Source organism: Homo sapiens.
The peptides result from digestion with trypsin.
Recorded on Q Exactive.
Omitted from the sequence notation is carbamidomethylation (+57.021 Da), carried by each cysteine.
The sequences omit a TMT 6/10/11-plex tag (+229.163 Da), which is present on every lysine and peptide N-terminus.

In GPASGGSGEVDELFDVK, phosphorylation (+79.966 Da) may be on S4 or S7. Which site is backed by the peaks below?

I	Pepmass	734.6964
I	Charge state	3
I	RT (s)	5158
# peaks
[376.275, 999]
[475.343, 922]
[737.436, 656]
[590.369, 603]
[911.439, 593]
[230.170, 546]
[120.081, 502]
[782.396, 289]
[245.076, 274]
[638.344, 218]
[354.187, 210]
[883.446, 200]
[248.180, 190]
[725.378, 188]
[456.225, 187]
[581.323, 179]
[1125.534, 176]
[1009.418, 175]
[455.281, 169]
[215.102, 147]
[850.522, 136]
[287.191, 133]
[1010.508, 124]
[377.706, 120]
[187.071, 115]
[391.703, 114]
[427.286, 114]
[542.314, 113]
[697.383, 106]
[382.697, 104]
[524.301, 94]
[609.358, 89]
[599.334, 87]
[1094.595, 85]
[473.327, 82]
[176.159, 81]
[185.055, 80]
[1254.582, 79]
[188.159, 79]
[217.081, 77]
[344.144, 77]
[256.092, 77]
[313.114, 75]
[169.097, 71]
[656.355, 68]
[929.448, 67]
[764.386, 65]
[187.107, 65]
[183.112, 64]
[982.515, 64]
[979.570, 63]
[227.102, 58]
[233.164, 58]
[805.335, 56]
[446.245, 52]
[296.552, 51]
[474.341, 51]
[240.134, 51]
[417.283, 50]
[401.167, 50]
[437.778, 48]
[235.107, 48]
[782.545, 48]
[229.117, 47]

S7 accounts for b4 at 542.314, b5 at 599.334 and b6 at 656.355, which S4 cannot do. The modification sits at S7, so the peptide is GPASGGS[+79.9663]GEVDELFDVK.

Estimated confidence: confident
Annotation: {"F immonium": 120.081, "internal PA": 169.097, "internal GE": 187.071, "internal VD-CO": 187.107, "internal VD": 215.102, "internal DE-CO": 217.081, "internal EV": 229.117, "tag ion": 230.170, "internal DE": 245.076, "b1": 287.191, "internal EVD": 344.144, "y1": 376.275, "internal GEVD": 401.167, "a3": 427.286, "b3": 455.281, "y2": 475.343, "b4-H2O": 524.301, "b4": 542.314, "b5-H2O": 581.323, "y3": 590.369, "b5": 599.334, "b6-H2O": 638.344, "b6": 656.355, "b7-H3PO4": 725.378, "y4": 737.436, "b8-H3PO4": 782.396, "b7-H2O": 805.335, "y5": 850.522, "b9-H3PO4": 911.439, "y6": 979.570, "b9": 1009.418, "b10-H3PO4": 1010.508, "y7": 1094.595, "b11-H3PO4": 1125.534, "b12-H3PO4": 1254.582}